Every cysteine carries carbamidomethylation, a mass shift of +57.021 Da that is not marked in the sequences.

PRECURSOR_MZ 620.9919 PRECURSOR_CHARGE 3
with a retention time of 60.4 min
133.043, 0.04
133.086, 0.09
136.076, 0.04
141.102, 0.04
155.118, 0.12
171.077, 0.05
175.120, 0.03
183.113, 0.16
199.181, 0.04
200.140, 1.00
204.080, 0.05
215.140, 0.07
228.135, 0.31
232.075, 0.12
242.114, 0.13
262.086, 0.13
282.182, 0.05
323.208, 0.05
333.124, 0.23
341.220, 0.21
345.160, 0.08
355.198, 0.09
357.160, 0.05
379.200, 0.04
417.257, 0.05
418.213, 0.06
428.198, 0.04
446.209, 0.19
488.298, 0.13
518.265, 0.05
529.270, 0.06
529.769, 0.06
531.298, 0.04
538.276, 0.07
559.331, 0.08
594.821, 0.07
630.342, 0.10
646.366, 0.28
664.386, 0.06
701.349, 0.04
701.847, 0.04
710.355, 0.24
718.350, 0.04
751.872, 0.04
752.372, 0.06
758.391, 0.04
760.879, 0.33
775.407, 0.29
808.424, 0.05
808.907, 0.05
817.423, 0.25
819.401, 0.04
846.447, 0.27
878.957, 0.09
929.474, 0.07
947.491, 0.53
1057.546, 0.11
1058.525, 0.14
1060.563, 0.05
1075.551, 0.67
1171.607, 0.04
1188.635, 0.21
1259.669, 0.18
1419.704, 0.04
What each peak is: 417.257 -> y3 +NRK; 488.298 -> y4 +A; 559.331 -> y5 +A; 646.366 -> y6 +S; 775.407 -> y7 +E; 846.447 -> y8 +A; 947.491 -> y9 +T; 1075.551 -> y10 +Q; 538.276 -> y10 2+; 1188.635 -> y11 +I; 594.821 -> y11 2+; 1259.669 -> y12 +A; 630.342 -> y12 2+; 1419.704 -> y13 +C; 710.355 -> y13 2+; 760.879 -> y14 2+ +T; 817.423 -> y15 2+ +L; 228.135 -> b2 +NL; 341.220 -> b3 +L; 379.200 -> y7-H2O 2+; 929.474 -> y9-H2O; 1057.546 -> y10-H2O; 1058.525 -> y10-NH3; 529.270 -> y10-H2O 2+; 529.769 -> y10-NH3 2+; 1171.607 -> y11-NH3; 701.349 -> y13-H2O 2+; 701.847 -> y13-NH3 2+; 751.872 -> y14-H2O 2+; 752.372 -> y14-NH3 2+; 808.424 -> y15-H2O 2+; 808.907 -> y15-NH3 2+; 323.208 -> b3-H2O; 200.140 -> a2; 204.080 -> int CA-CO; 215.140 -> int LT; 232.075 -> int CA; 262.086 -> int TC; 333.124 -> int TCA; 345.160 -> int CAI; 446.209 -> int LTCA; 133.043 -> immonium C(cam)
Sequence: NLLTCAIQTAESAANRK, probability 99%
PTMs: only the fixed ones; Elemental formula: C76H133N25O27S; Calculated mass: 1859.9523 Da; Mass error: +0.8 ppm; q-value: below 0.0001; Stretches of unproven order: N1-L2, N15-K17

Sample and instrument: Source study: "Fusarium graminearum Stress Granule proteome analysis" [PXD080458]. The analysed material came from Fusarium graminearum. Experimental condition: extract: stress granule-enriched fraction. Digestion enzyme: trypsin. Run on Q Exactive.